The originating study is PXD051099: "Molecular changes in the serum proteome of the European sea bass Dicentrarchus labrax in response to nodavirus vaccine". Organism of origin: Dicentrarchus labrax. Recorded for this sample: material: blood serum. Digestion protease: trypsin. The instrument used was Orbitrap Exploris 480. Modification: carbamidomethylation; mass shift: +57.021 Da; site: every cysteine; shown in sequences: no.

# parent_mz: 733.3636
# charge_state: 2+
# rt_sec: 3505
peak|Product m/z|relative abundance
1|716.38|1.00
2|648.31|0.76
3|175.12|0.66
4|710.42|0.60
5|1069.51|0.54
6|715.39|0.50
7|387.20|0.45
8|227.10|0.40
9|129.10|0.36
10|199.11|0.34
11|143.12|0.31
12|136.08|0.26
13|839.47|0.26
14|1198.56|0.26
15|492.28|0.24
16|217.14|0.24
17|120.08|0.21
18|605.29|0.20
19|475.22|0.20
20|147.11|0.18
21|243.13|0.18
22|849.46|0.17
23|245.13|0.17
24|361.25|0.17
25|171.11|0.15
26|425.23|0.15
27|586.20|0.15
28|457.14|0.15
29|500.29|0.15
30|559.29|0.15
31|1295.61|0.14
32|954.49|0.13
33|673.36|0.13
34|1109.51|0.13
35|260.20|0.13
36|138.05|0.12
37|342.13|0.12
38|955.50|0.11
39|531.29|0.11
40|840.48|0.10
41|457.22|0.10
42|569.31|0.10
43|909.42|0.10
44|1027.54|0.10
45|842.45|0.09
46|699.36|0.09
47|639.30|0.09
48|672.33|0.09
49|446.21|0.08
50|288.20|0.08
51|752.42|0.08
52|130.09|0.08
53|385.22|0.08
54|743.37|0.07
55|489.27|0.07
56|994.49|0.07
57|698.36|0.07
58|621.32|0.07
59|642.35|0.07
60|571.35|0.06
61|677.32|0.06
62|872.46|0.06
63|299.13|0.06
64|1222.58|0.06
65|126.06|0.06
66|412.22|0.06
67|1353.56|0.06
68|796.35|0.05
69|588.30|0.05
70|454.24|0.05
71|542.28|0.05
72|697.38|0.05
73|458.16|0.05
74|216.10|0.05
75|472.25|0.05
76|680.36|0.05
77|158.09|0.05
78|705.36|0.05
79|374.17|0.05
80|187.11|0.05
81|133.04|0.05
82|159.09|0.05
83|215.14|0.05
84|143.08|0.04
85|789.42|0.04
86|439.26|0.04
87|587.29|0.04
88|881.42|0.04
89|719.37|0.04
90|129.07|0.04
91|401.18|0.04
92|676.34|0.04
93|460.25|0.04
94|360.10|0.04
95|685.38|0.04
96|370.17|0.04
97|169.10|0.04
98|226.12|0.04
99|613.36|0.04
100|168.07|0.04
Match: GLPEN[Deamidated]DEPILPDR, 0.99
Mods: deamidation on N5
Elemental formula: C63H100N16O24
Calculated mass: 1464.7096 Da
Intensity explained: 35%
Cleavages seen: 10 of 12
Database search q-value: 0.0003
Protein: Sushi domain-containing protein (A0A8C4NNZ1)
Position in protein: 890-902
Protein's organism: Dicentrarchus labrax
Residues the ladder does not order: G1-L2, P11-D12
Matched peaks: 143.12 -> a2 | 158.09 -> y1-NH3 | 171.11 -> b2 | 175.12 -> y1 | 342.13 -> int(PEN[Deamidated]) | 360.10 -> int(EN[Deamidated]D) | 370.17 -> y3-NH3 | 387.20 -> y3 | 439.26 -> int(ILPD) | 500.29 -> y4 | 586.20 -> int(PEN[Deamidated]DE) | 613.36 -> y5 | 639.30 -> y11-H2O++ | 648.31 -> y11++ | 710.42 -> y6 | 839.47 -> y7 | 954.49 -> y8 | 1069.51 -> y9 | 1198.56 -> y10 | 1295.61 -> y11